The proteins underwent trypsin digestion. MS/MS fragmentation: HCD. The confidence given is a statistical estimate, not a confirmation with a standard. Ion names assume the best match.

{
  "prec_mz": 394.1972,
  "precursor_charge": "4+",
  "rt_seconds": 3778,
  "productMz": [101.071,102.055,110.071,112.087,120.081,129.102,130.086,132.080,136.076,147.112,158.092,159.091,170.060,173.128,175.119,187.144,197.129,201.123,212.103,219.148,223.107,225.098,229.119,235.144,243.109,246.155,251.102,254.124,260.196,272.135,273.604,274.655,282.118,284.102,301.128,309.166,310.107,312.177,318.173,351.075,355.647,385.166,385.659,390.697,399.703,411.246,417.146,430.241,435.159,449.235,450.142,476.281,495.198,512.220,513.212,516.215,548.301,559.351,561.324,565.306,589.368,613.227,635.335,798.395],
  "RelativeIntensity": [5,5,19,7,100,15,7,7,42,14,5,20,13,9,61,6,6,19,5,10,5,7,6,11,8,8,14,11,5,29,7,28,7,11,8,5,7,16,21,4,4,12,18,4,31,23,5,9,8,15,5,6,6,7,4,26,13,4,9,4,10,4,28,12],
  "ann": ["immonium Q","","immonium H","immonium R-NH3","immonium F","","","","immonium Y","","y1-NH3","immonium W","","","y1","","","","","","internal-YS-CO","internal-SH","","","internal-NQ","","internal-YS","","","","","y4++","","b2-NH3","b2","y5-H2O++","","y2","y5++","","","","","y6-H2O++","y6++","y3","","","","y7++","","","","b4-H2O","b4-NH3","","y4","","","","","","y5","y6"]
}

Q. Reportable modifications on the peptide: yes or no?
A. No reportable modification.

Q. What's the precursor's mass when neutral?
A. In daltons, 1572.760, from (m/z − 1.00728) × 4.

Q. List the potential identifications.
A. WNQTFVYSHVHR
How sure: 99%

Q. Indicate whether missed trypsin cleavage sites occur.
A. No.

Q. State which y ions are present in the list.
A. y1, y2, y3, y4, y5, y6 and y7.

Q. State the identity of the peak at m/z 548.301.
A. The ion at m/z 548.301 is y4, corresponding to the last 4 residues (HVHR), charge 1+.

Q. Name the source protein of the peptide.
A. Regulating synaptic membrane exocytosis protein 1 (Rims1, Q99NE5, Mus musculus), residues 644 to 655; number of other genes with the same peptide: 1.